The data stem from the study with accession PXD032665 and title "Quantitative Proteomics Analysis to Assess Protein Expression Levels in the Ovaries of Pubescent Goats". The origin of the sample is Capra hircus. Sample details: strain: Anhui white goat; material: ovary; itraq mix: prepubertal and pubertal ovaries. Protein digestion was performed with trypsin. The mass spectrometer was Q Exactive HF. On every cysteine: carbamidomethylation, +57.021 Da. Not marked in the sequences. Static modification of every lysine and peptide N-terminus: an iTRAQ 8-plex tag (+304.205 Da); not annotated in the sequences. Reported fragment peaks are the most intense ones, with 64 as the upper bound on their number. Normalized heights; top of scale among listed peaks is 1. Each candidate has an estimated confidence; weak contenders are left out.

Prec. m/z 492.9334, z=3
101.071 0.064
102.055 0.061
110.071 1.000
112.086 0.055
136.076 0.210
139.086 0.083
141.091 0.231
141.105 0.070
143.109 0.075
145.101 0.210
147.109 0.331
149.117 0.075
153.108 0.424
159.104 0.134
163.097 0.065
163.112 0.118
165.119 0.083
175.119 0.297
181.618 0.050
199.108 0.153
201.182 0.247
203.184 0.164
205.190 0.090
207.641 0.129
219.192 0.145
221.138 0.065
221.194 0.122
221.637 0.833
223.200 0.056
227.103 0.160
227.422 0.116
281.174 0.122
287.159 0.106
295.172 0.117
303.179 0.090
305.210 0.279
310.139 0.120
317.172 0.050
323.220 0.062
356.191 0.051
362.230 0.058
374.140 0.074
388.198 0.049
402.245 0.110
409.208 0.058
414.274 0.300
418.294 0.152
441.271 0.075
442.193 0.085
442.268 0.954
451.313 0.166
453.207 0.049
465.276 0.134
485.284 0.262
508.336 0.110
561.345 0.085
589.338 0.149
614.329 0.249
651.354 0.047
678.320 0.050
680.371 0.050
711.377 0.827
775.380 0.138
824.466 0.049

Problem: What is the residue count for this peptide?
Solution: The peptide has 10 residues.

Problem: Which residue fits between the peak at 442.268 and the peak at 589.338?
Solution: The residue mass of phenylalanine (F) is 147.068, which matches the gap of 147.070.

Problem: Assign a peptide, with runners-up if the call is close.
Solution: HFIPEM[+15.9949]VAGR (almost certain, 99%)

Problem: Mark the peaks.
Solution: {"175.12": "y1", "303.18": "y3", "402.25": "y4", "678.32": "y6", "775.38": "y7", "388.20": "y7^2", "442.27": "b1", "221.64": "b1^2", "589.34": "b2", "295.17": "b2^2", "485.28": "y5-CH4SO", "711.38": "y7-CH4SO", "356.19": "y7-CH4SO^2", "824.47": "y8-CH4SO", "614.33": "b8-H2O^2", "414.27": "a1", "561.35": "a2", "374.14": "internal PEM[+15.9949]", "102.06": "imm E", "110.07": "imm H", "112.09": "imm R-NH3", "305.21": "cleaved tag"}

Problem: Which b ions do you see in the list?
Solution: b1 and b2.

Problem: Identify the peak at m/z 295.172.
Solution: It is b2^2 at m/z 295.172: the first 2 residues (HF), charge 2+.